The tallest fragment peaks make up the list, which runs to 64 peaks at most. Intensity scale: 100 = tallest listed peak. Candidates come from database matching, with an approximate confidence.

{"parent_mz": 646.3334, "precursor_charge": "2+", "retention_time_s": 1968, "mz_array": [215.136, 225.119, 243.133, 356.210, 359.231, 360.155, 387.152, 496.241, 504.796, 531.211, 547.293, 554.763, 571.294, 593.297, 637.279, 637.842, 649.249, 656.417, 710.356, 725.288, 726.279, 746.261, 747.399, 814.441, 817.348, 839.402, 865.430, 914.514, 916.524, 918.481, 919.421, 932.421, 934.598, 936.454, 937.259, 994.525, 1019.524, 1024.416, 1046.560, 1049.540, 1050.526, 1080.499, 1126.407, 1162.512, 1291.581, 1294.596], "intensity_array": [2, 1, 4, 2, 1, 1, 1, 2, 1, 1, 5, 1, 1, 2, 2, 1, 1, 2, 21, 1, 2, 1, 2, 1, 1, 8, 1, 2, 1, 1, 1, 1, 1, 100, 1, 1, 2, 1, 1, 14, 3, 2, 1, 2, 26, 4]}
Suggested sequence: ELLPEYMQIR
Est. probability: 99%
Competing matches: -
Monoisotopic mass: 1290.6642 Da
Matched intensity: 66%
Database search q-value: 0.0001
Source protein: Micro-fibrillar-associated protein 1 C-terminal domain-containing protein (PDIGIT_LOCUS5455, A0A9W4UA27)
Residues: 309-318
Protein's organism: Periconia digitata
Order not shown by the fragments: E1-L2, M7-R10
Fragment annotation: {"215.136": "a2", "225.119": "b2-H2O", "243.133": "b2", "356.210": "b3", "547.293": "y4", "710.356": "y5", "839.402": "y6", "919.421": "y7-NH3", "936.454": "y7", "1049.540": "y8"}

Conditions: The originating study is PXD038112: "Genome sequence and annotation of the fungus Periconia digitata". The analysed material came from Periconia digitata. Mycelium ground in liquid nitrogen, sequential Tris/NaCl/urea/guanidine extraction, reduction, alkylation, trypsin digestion, C18 cleanup; nanoUHPLC timsTOF Pro PASEF DDA, Aurora C18 column, 57 min gradient. Digestion was done with trypsin. Recorded on timsTOF Pro.